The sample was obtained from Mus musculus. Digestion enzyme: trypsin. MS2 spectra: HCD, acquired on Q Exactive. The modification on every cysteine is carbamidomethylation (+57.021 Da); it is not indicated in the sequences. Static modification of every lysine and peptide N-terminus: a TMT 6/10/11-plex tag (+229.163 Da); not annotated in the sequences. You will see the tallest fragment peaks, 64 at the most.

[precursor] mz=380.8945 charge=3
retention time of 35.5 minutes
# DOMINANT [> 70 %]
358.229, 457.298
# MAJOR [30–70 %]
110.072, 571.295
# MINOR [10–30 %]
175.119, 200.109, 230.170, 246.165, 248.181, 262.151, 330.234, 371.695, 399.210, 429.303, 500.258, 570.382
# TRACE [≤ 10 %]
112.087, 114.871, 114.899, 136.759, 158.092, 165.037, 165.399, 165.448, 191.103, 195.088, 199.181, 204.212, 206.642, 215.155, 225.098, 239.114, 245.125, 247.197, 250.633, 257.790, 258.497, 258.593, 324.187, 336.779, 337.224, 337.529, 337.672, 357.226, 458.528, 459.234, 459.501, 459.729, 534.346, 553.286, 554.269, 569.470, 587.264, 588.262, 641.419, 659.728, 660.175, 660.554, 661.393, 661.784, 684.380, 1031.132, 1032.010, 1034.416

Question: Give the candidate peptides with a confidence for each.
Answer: QVLATHSR, probability 0.99

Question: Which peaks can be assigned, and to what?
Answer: b1 = 358.229; b2 = 457.298; immonium H = 110.072; y5 = 571.295; y1 = 175.119; y3 = 399.210; y4 = 500.258; y2 = 262.151; b3 = 570.382; intact tag = 230.170; a2 = 429.303; y3 2+ = 200.109; a1 = 330.234; int(TH) = 239.114; b4 = 641.419; y5-H2O = 553.286; y4 2+ = 250.633; int(HS) = 225.098; y1-NH3 = 158.092; y2-NH3 = 245.125; y6 = 684.380; y3-H2O 2+ = 191.103; immonium R-NH3 = 112.087; y5-NH3 = 554.269

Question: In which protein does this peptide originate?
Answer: Mitochondrial-processing peptidase subunit alpha (Pmpca, Q9DC61), residues 451 to 458.

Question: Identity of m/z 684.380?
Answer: m/z 684.380: y6, the last 6 residues (LATHSR), charge 1+.